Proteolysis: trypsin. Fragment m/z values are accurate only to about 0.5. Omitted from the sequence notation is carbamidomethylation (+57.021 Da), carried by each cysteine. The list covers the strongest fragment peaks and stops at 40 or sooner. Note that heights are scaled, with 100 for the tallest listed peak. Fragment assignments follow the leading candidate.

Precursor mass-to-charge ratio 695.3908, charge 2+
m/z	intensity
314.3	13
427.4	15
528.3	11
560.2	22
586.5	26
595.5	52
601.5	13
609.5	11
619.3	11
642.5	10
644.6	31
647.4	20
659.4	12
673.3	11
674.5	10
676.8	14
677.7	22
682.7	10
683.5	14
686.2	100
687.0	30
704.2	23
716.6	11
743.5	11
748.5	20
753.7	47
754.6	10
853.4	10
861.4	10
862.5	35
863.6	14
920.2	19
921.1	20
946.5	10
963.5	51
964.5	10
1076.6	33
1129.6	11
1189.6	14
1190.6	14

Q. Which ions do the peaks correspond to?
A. [(686.2, "parent-H2O 2+"), (595.5, "y11 2+"), (963.5, "y9"), (862.5, "y8"), (1076.6, "y10"), (586.5, "y11-H2O 2+"), (560.2, "y5"), (748.5, "y7"), (647.4, "y6"), (427.4, "b4"), (863.6, "y8 isotope"), (1189.6, "y11"), (314.3, "b3"), (1129.6, "b10"), (528.3, "b5"), (743.5, "b7"), (642.5, "b6"), (964.5, "y9 isotope"), (946.5, "y9-NH3")]

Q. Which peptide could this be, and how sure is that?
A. {"SIILTNTSWLGGK": "almost certain, 99%"}

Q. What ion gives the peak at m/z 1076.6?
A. The signal at m/z 1076.6 is annotated y10: the last 10 residues (LTNTSWLGGK), charge 1+.

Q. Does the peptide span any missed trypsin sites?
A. No site was missed.